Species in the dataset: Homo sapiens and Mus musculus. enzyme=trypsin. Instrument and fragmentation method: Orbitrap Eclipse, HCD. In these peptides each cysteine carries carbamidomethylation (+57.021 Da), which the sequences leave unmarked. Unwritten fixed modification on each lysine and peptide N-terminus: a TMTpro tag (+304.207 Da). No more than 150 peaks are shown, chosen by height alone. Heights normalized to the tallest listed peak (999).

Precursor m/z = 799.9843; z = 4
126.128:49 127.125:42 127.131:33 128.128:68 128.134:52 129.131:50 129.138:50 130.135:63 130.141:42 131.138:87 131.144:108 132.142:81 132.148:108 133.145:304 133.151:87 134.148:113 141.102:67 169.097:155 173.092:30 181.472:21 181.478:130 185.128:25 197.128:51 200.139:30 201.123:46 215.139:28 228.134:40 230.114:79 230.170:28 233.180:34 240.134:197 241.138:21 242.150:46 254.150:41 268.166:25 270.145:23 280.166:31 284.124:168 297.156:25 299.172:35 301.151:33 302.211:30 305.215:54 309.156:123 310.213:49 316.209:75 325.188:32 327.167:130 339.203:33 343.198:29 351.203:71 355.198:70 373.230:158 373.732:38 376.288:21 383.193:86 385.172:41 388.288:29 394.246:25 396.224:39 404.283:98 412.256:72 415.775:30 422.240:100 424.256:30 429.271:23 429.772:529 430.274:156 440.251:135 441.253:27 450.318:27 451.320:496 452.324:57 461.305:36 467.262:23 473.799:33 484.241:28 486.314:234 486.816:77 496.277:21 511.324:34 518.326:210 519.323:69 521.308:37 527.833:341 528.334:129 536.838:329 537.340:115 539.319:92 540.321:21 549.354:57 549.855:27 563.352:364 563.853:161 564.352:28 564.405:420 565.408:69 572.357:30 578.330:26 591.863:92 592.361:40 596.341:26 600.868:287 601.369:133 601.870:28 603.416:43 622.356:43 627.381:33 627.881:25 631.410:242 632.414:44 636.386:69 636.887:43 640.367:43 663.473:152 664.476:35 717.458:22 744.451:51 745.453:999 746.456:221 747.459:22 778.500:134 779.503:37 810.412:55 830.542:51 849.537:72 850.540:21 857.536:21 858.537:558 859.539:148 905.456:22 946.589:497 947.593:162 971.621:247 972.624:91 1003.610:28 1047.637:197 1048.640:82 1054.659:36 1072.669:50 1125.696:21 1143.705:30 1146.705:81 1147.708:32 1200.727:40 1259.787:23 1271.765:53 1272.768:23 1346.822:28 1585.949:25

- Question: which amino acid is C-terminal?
  Lysine [K].

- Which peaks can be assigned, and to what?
  451.32 y1, 564.41 y2, 663.47 y3, 778.50 y4, 849.54 y5, 946.59 y6, 473.80 y6++, 1047.64 y7, 1146.71 y8, 1259.79 y9, 1346.82 y10, 1585.95 y13, 404.28 b1, 461.31 b2, 518.33 b3, 631.41 b4, 745.45 b5, 858.54 b6, 971.62 b7, 1072.67 b8, 1143.71 b9, 1200.73 b10, 1271.77 b11, 1054.66 b8-H2O, 1125.70 b9-H2O, 376.29 a1, 603.42 a4, 717.46 a5, 830.54 a6, 141.10 internal PA-CO, 169.10 internal PA, 173.09 internal TA, 185.13 internal AL, 197.13 internal VP, 200.14 internal IN-CO, 201.12 internal SL, 215.14 internal LT, 228.13 internal IN, 230.11 internal TAG, 240.13 internal PAA, 242.15 internal GAL, 254.15 internal GVP, 268.17 internal VPA, 270.15 internal TPA, 284.12 internal PAD, 301.15 internal TAGA, 325.19 internal AGVP, 327.17 internal PAAS, 339.20 internal VPAA, 343.20 internal LTAG, 383.19 internal PADV, 385.17 internal TPAD, 440.25 internal PAASL, 496.28 internal PADVI, 539.32 internal PAASLV, 305.22 tag ion, 126.13 tag reporter, 127.13 tag reporter, 127.13 tag reporter, 128.13 tag reporter, 128.13 tag reporter, 129.13 tag reporter, 129.14 tag reporter, 130.14 tag reporter, 130.14 tag reporter, 131.14 tag reporter, 131.14 tag reporter, 132.14 tag reporter, 132.15 tag reporter, 133.15 tag reporter, 133.15 tag reporter, 134.15 tag reporter, 241.14 internal PAA 13C, 441.25 internal PAASL 13C, 452.32 y1 13C, 540.32 internal PAASLV 13C, 565.41 y2 13C, 632.41 b4 13C, 664.48 y3 13C, 746.46 b5 13C, 747.46 b5 13C2, 779.50 y4 13C, 850.54 y5 13C, 859.54 b6 13C, 947.59 y6 13C, 972.62 b7 13C, 1048.64 y7 13C, 1147.71 y8 13C, 1272.77 b11 13C

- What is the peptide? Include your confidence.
  VGGINLLTAGALAGVPAASLVTPADVIK, secure

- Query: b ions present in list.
  b1, b2, b3, b4, b5, b6, b7, b8, b9, b10 and b11.

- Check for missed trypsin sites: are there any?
  None were missed.

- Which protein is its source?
  Electrogenic aspartate/glutamate antiporter SLC25A12, mitochondrial (Slc25a12, Q8BH59, Mus musculus), residues 516 to 543.

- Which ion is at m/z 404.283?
  It is b1 at m/z 404.283: the first residue (V), charge 1+.